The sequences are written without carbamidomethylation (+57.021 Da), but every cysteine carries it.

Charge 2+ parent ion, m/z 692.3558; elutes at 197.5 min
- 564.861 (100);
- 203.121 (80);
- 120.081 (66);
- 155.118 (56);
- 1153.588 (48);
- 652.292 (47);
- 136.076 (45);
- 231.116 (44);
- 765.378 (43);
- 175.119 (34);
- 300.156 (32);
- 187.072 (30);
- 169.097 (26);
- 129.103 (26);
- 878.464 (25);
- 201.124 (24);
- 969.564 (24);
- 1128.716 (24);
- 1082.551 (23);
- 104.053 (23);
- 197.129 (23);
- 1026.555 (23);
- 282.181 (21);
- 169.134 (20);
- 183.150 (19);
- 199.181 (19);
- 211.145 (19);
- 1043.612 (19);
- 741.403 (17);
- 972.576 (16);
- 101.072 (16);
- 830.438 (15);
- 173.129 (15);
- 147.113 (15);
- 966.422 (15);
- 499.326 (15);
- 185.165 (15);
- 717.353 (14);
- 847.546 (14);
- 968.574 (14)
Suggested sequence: VMAGFIIGFDGEK
Estimated confidence: confident, 99%
Other contenders: none
Mods: none
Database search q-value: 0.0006
Neutral mass: 1382.697 Da
Order not fixed by the main ion series: V1-M2, G4-F5, G8-E12
Fragment matches: 104.053 -> imm. M | 120.081 -> imm. F | 129.103 -> y1-H2O | 147.113 -> y1 | 203.121 -> a2 | 231.116 -> b2 | 652.292 -> y6 | 765.378 -> y7 | 878.464 -> y8 | 1082.551 -> y10 | 1153.588 -> y11

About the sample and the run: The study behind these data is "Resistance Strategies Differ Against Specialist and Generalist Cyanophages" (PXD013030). Recorded for this sample: organism: Synechococcus; treatment: cyanophage infection. For digestion, trypsin was used. Instrument used: Q Exactive. Fragmentation used: HCD.